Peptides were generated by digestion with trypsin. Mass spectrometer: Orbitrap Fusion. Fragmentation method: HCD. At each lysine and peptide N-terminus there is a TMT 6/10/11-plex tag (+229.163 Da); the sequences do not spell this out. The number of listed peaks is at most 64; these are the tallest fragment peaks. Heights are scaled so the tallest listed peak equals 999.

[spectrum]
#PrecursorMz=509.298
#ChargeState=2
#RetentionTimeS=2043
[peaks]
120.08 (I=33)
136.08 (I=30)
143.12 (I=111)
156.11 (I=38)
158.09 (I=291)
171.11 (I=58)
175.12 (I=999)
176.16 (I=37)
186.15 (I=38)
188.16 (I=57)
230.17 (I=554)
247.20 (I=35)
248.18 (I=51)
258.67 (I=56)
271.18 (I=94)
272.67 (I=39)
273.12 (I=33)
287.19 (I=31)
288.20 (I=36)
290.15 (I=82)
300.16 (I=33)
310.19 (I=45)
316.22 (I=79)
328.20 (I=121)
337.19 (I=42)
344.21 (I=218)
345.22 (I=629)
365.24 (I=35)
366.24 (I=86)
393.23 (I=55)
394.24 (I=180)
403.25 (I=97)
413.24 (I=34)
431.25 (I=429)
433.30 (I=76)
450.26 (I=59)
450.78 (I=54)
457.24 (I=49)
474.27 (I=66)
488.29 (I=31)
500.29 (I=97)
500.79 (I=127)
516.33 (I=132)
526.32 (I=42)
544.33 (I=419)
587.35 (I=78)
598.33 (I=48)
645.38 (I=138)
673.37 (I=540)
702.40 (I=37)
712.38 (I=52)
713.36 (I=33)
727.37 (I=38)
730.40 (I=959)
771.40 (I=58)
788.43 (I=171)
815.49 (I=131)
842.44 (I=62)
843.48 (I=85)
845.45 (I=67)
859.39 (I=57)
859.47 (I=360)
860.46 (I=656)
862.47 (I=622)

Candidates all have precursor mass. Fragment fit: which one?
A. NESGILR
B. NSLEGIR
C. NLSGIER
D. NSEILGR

Candidate B: NSLEGIR. Compare the matched b and y ions: 5 for A, 11 for B, 5 for C and 7 for D.

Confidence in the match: 99%
Ion assignments: y(1) 175.12; y(2) 288.20; y(3) 345.22; y(4) 474.27; y(5) 587.35; b(1) 344.21; b(2) 431.25; b(3) 544.33; b(4) 673.37; b(5) 730.40; b(6) 843.48; y(1)-17 158.09; y(2)-17 271.18; y(3)-17 328.20; y(4)-17 457.24; b(2)-18 413.24; b(3)-18 526.32; b(5)-18 712.38; b(5)-17 713.36; a(1) 316.22; a(2) 403.25; a(3) 516.33; a(4) 645.38; a(5) 702.40; a(6) 815.49; p-18^2 500.29; p-17^2 500.79; internal GI-28 143.12; internal GI 171.11; internal LEG 300.16; whole tag 230.17